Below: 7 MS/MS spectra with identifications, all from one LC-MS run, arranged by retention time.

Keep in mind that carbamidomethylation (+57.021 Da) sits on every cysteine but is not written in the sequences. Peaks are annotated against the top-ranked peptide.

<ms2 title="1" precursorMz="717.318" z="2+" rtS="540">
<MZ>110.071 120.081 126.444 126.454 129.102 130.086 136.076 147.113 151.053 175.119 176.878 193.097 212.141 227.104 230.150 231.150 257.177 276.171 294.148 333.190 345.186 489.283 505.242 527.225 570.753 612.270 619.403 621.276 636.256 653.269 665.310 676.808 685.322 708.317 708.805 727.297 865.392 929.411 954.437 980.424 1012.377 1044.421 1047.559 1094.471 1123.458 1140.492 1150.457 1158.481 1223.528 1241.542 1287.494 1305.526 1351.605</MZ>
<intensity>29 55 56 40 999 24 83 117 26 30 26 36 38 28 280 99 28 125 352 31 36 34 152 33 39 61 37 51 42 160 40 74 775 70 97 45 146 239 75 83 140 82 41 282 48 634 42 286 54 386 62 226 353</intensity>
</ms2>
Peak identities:
147.113	y1
294.148	y2
929.411	y8
1044.421	y9
1158.481	y10
1305.526	y11
653.269	y11(2+)
276.171	b2
505.242	b4
727.297	b6
954.437	b8
1140.492	b10
570.753	b10(2+)
129.102	y1-H2O
130.086	y1-NH3
230.150	y2-CH4SO
980.424	y9-CH4SO
1094.471	y10-CH4SO
1241.542	y11-CH4SO
621.276	y11-CH4SO(2+)
1123.458	b10-NH3
1223.528	b11-CH4SO
685.322	prec-CH4SO(2+)
708.317	prec-H2O(2+)
708.805	prec-NH3(2+)
120.081	Imm-F
Peptide candidates:
1. KFNDAEVQADM[Oxidation]K + a sodium ion in place of a proton (+21.982 Da) (site open) (90%)
Protein's organism: Sordaria macrospora

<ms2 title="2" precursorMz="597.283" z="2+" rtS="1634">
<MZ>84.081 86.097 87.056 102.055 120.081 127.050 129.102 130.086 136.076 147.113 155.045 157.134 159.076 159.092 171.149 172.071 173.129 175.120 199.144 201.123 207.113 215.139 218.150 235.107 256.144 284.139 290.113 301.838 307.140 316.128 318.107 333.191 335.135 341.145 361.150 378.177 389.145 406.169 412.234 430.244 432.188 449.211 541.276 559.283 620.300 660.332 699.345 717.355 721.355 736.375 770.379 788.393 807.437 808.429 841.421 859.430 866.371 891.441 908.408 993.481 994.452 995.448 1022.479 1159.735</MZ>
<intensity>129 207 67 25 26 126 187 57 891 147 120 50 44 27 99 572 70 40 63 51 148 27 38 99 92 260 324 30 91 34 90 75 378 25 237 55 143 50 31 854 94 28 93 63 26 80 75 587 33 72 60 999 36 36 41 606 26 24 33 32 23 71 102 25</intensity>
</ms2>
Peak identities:
147.113	y1
333.191	y2
430.244	y3
559.283	y4
660.332	y5
717.355	y6
788.393	y7
859.430	y8
172.071	b2
335.135	b3
406.169	b4
129.102	y1-H2O
130.086	y1-NH3
412.234	y3-H2O
541.276	y4-H2O
699.345	y6-H2O
770.379	y7-H2O
841.421	y8-H2O
155.045	b2-NH3
318.107	b3-NH3
389.145	b4-NH3
307.140	a3
378.177	a4
159.076	int(GT)
207.113	int(YA-CO)
235.107	int(YA)
256.144	int(PW-CO)
284.139	int(PW)
84.081	Imm-K-NH3
87.056	Imm-N
102.055	Imm-E
136.076	Imm-Y
159.092	Imm-W
Peptide candidates:
1. GNYAAGTEPWK (99%)
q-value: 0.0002; Protein's organism: Sordaria macrospora

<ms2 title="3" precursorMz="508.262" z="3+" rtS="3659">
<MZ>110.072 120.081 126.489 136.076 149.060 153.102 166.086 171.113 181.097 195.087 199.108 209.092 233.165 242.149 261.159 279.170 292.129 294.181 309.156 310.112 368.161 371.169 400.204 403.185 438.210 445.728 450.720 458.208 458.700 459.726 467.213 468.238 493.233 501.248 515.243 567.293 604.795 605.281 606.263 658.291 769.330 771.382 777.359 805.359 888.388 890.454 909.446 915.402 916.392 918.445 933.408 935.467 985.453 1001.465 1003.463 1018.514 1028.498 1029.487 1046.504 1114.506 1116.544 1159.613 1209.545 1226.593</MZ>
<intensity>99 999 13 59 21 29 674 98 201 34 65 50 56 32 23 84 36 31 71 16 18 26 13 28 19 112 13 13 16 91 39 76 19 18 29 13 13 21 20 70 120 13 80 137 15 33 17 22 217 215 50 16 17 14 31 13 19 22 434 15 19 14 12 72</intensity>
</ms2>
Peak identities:
166.086	y1
279.170	y2
195.087	b2
310.112	b3
438.210	b4
658.291	b6
805.359	b7
403.185	b7(2+)
918.445	b8
459.726	b8(2+)
1046.504	b9
261.159	y2-H2O
450.720	b8-H2O(2+)
1028.498	b9-H2O
515.243	b9-NH3(2+)
1226.593	b11-H2O
890.454	a8
1018.514	a9
171.113	int(PT-CO)
181.097	int(PT-H2O)
199.108	int(PT)
242.149	int(IQ)
368.161	int(GYF)
110.072	Imm-H
120.081	Imm-F
136.076	Imm-Y
Peptide candidates:
1. HGDKGYFIQPTIF (99%)
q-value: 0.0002; Protein's organism: Sordaria macrospora

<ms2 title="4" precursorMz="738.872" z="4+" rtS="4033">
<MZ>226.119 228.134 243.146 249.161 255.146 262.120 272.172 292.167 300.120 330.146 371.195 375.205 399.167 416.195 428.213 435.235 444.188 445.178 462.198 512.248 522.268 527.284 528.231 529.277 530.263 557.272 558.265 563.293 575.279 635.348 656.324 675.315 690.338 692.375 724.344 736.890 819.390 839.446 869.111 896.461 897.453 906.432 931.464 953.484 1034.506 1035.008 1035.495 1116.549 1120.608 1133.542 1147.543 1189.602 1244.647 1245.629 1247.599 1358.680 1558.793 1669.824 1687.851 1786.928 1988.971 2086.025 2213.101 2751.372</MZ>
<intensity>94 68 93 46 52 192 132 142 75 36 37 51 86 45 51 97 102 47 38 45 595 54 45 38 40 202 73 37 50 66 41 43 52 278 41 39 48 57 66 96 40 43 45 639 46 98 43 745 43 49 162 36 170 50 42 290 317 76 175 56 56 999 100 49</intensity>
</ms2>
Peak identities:
272.172	y2
435.235	y3
522.268	y4
635.348	y5
692.375	y6
839.446	y7
896.461	y8
953.484	y9
1116.549	y10
1244.647	y11
1358.680	y12
1558.793	y14
1687.851	y15
563.293	y15(3+)
1786.928	y16
1988.971	y18
2086.025	y19
1245.629	y22(2+)
2751.372	y24
462.198	b4
575.279	b5
255.146	y2-NH3
1669.824	y15-H2O
1034.506	y19-H2O(2+)
1035.008	y19-NH3(2+)
330.146	b3-H2O
444.188	b4-H2O
445.178	b4-NH3
557.272	b5-H2O
558.265	b5-NH3
1147.543	b10-H2O
1247.599	b11-NH3
228.134	int(NI)
243.146	int(NK)
262.120	int(FN)
292.167	int(YK)
300.120	int(PSD)
375.205	int(FNI)
428.213	int(KPSD)
528.231	int(PSDVE)
Peptide candidates:
1. EAFNIYKPSDVESINKYGGFGISYPR as its M+1 isotope (99%)
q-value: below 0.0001; Protein's organism: Sordaria macrospora

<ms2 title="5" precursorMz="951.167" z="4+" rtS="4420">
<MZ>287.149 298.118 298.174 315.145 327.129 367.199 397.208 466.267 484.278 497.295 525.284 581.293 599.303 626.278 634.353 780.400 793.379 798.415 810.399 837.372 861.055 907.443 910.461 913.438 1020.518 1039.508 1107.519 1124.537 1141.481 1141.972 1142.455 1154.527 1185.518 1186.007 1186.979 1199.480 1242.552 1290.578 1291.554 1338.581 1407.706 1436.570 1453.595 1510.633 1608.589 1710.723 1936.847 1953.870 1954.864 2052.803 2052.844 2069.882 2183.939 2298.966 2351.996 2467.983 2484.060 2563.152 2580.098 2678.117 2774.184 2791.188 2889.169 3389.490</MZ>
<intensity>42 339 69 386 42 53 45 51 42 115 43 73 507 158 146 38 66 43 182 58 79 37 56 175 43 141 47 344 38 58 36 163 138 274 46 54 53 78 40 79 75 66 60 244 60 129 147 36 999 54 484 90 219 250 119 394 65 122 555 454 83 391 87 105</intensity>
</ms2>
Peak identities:
497.295	y4
634.353	y5
910.461	y7
1039.508	y8
1154.527	y9
1436.570	y11
2052.844	y17
2467.983	y21
2678.117	y23
315.145	b2
525.284	b4
798.415	b7
913.438	b8
1124.537	b10
626.278	y10-H2O(2+)
1338.581	y11-H3PO4
1453.595	y12-H3PO4
1510.633	y13-H3PO4
1954.864	y17-H3PO4
2069.882	y18-H3PO4
2183.939	y19-H3PO4
2298.966	y20-H3PO4
1290.578	y23-H3PO4(2+)
298.118	b2-NH3
780.400	b7-H2O
1107.519	b10-NH3
287.149	a2
298.174	int(PLS)
327.129	int(DPN)
397.208	int(PIAD)
484.278	int(PLSSV)
599.303	int(PLSSVD)
Peptide candidates:
1. WQPLSSVDPNPIADNDPFSLGDS[Phospho]DDEFEHGHKR (85%)
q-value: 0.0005; Protein's organism: Sordaria macrospora

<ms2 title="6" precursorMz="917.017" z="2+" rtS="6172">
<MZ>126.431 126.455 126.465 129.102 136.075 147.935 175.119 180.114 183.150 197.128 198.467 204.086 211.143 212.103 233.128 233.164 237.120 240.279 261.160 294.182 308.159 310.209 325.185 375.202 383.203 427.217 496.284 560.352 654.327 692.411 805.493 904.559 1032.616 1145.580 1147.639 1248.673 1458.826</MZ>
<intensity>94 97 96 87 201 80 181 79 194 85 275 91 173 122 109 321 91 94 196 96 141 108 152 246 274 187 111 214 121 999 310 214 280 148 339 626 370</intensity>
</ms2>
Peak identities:
383.203	y3
496.284	y4
692.411	y6
805.493	y7
904.559	y8
1032.616	y10
1147.639	y11
1458.826	y14
261.160	b2
375.202	b3
233.164	a2
183.150	int(PI-CO)
197.128	int(PV)
211.143	int(PI)
212.103	int(NP)
325.185	int(LNP)
427.217	int(PITD)
560.352	int(PVLHL)
Peptide candidates:
1. FLNPITDGAVLPVLHLN (99%)
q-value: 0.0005; Protein's organism: Sordaria macrospora

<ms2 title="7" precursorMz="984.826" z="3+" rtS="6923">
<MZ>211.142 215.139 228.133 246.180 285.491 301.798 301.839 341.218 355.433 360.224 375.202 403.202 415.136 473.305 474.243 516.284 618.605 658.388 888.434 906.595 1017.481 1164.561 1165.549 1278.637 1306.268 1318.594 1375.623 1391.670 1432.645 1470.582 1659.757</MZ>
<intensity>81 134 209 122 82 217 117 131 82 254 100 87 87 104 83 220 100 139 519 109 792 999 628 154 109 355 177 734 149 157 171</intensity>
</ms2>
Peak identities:
246.180	y2
360.224	y3
473.305	y4
658.388	y6
888.434	y8
1017.481	y9
1164.561	y10
1391.670	y12
215.139	b2
403.202	b4
516.284	b5
228.133	int(IN)
341.218	int(LIN)
375.202	int(NLF)
Peptide candidates:
1. ITGMLLEM[Oxidation]DNAELINLFEDDNALNVK as its M+1 isotope (85%)
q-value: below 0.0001; Protein's organism: Sordaria macrospora

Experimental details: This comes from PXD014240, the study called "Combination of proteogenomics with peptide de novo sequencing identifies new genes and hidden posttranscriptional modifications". Sampled organism(s): Sordaria macrospora. Conditions of this sample: strain: R19027 (wild type); genotype: wild type; genome: PRJNA391581; material: mycelium; time: 7 days; medium: BMM liquid medium; method: trypsin digestion, pH 8. enzyme=trypsin.